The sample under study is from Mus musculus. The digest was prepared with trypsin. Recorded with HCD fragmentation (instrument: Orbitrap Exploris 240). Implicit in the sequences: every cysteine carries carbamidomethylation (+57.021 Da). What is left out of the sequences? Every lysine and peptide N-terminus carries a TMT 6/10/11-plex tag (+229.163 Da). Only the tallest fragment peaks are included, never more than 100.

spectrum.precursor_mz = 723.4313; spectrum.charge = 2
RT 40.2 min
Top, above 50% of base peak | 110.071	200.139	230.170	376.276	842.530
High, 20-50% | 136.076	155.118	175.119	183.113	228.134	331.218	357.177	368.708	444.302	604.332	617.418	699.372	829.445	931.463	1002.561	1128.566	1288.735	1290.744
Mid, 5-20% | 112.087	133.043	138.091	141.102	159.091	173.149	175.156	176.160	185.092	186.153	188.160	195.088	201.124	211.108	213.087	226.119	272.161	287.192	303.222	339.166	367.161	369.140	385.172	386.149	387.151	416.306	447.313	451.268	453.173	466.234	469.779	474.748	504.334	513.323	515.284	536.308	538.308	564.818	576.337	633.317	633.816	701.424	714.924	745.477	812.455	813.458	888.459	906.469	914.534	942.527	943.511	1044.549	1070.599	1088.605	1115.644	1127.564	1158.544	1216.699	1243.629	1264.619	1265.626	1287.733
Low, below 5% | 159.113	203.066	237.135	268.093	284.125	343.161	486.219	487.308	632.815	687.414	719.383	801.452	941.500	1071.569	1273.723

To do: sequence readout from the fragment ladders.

Charge 2+ and m/z 723.4313 put the neutral mass of the precursor at 1444.848 Da.

y series | from C-terminus | start H2O + H+ (19.018):
y1 376.276: +357.258 = K(+229.16)
y2 504.334: +128.058 = Q
y3 617.418: +113.084 = L/I
y4 745.477: +128.059 = Q
y5 842.530: +97.053 = P
y6 1002.561: +160.031 = C(+57.02)
y7 1115.644: +113.083 = L/I
Delta (MH+ - last y): 330.21 = T with the terminal +229.16

Starting from a proton (1.007), the b series reads from the N-terminus:
b1 331.218: +330.211 = T with the terminal +229.16
b2 444.302: +113.084 = L/I
b3 604.332: +160.030 = C(+57.02)
b5 829.445: +225.113 = a gap that could be P + Q
b6 942.527: +113.082 = L/I
MH+ - H2O - last b ion: 485.32 = a gap that could be K(+229.16) + Q

The peptide in the match is TICPQLQK, at 1444.848 Da by calculation. The steps do not tell L from I, so the letters chosen there are not shown by the ladders.

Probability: 99%
Marked peaks:
imm(C(cam)) 133.043
cleaved tag 230.170
a1 303.222
b1 331.218
y1 376.276
int. CPQ 386.149
a2 416.306
b2 444.302
y2-NH3 487.308
y2 504.334
a3 576.337
b3 604.332
y3 617.418
parent-NH3²⁺ 714.924
y4 745.477
a5 801.452
b5 829.445
y5 842.530
a6 914.534
b6 942.527
y6 1002.561
y7 1115.644